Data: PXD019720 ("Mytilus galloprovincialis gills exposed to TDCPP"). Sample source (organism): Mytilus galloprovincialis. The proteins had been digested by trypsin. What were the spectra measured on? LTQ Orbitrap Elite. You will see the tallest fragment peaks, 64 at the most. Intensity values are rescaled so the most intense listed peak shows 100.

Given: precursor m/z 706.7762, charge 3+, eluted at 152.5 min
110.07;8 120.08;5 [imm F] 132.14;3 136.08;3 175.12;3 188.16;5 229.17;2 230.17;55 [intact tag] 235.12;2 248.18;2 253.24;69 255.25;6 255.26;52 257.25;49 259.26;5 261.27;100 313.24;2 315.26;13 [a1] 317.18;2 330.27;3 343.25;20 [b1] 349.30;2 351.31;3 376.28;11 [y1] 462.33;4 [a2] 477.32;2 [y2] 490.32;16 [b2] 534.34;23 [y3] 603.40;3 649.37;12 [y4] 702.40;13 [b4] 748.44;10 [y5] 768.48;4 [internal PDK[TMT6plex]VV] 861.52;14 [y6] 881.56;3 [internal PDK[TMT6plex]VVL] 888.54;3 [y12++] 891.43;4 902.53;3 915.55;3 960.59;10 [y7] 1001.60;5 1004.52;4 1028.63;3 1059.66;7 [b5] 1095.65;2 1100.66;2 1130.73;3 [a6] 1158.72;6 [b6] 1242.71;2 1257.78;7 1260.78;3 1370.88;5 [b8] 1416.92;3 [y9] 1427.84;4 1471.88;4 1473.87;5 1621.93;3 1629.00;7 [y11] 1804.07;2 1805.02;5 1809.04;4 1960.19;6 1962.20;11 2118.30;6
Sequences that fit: {"[TMT6plex]-LFPDK[TMT6plex]VVLVDGTK[TMT6plex]": "99%"}
Theoretical neutral mass: 2117.3069 Da; Mass error: -0.0 ppm; Matched intensity: 38%; Backbone bonds with an ion: 11 of 12; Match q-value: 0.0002; Source protein: VWFD domain-containing protein (MGAL_10B014862, A0A8B6EPT3); Residues: 403-415; Observed mass: 2117.307 Da; Residues whose order the peaks leave open: P3-D4